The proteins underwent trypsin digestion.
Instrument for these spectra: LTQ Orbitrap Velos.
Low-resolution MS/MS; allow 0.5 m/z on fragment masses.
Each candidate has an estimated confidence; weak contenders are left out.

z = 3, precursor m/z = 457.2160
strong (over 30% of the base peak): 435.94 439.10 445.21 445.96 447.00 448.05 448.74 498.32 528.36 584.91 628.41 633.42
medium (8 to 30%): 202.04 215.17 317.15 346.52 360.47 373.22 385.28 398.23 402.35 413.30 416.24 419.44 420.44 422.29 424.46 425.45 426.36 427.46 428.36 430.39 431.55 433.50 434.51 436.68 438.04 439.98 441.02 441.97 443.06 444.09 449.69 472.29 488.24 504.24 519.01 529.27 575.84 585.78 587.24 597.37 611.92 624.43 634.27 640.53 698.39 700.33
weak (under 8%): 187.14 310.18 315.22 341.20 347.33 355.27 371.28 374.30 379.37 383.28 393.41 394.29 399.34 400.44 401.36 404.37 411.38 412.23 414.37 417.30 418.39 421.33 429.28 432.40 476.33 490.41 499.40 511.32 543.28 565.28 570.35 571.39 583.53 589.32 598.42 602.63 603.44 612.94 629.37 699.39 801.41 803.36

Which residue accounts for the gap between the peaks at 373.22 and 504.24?
The residue mass of methionine (M) is 131.04, which matches the gap of 131.02.

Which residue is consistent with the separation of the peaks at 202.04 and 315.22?
Gap of 113.18 observed, consistent with residue mass 113.08 for leucine or isoleucine (L/I).

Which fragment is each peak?
m/z 373.22: y3
m/z 504.24: y4
m/z 633.42: y5
m/z 803.36: y7
m/z 402.35: y7²⁺
m/z 528.36: y9²⁺
m/z 584.91: y10²⁺
m/z 628.41: y11²⁺
m/z 202.04: b2
m/z 315.22: b3
m/z 374.30: y3 M+1
m/z 634.27: y5 M+1

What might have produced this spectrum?
NSLDHGIEMPEK
Probability: 0.99
Next best: none in contention

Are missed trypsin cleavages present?
The peptide contains none.

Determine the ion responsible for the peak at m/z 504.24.
What appears at m/z 504.24 is y4, namely the last 4 residues (MPEK), charge 1+.